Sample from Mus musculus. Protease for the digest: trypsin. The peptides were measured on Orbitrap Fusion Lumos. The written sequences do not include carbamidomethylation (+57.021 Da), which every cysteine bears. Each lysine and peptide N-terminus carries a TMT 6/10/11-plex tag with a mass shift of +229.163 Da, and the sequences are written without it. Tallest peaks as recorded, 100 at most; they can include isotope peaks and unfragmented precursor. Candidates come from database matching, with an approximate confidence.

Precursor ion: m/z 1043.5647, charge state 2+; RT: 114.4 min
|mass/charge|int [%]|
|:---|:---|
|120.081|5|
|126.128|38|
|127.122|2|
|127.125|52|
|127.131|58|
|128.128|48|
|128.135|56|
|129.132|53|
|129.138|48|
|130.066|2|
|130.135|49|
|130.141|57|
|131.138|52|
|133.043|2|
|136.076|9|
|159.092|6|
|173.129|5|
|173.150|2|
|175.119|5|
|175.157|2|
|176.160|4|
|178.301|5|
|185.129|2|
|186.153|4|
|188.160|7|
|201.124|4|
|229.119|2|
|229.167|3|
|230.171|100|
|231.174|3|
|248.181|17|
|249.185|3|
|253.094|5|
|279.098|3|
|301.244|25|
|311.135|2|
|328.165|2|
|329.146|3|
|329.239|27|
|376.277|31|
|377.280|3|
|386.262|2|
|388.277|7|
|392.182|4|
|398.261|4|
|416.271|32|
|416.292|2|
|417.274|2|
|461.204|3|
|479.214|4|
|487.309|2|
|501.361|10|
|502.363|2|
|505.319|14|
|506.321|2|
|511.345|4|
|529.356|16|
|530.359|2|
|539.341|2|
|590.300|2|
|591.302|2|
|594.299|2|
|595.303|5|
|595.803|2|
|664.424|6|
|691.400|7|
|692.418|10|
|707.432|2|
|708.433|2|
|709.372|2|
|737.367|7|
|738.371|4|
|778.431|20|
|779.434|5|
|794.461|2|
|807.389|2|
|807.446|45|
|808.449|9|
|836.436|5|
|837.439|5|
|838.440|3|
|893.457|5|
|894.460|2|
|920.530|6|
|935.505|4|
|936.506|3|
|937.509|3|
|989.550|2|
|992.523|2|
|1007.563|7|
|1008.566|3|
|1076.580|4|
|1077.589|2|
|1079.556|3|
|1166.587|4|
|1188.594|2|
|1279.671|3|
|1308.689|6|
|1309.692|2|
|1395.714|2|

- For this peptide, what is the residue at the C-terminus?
  K (lysine).

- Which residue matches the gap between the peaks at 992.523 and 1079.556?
  A difference of 87.033 is observed; it matches serine (S), residue mass 87.032.

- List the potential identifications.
  1. VSLYDLSSVDSWEK | near certain

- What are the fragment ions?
  376.277,y(1)
505.319,y(2)
691.400,y(3)
778.431,y(4)
893.457,y(5)
992.523,y(6)
1079.556,y(7)
1166.587,y(8)
1279.671,y(9)
329.239,b(1)
416.271,b(2)
529.356,b(3)
692.418,b(4)
807.446,b(5)
920.530,b(6)
1007.563,b(7)
1308.689,b(10)
1395.714,b(11)
487.309,y(2)-18
398.261,b(2)-18
511.345,b(3)-18
989.550,b(7)-18
1076.580,b(8)-18
301.244,a(1)
388.277,a(2)
501.361,a(3)
664.424,a(4)
173.129,SL-28 internal
201.124,SL internal
229.119,DL internal
279.098,YD internal
392.182,LYD internal
479.214,SLYD internal
136.076,Imm-Y
159.092,Imm-W
230.171,cleaved tag
126.128,reporter
127.122,reporter
127.125,reporter
127.131,reporter
128.128,reporter
128.135,reporter
129.132,reporter
129.138,reporter
130.135,reporter
130.141,reporter
131.138,reporter
231.174,cleaved tag 13C
377.280,y(1) 13C
417.274,b(2) 13C
502.363,a(3) 13C
506.321,y(2) 13C
530.359,b(3) 13C
779.434,y(4) 13C
808.449,b(5) 13C
894.460,y(5) 13C
1008.566,b(7) 13C
1077.589,b(8)-18 13C
1309.692,b(10) 13C

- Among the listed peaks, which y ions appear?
  y1, y2, y3, y4, y5, y6, y7, y8 and y9.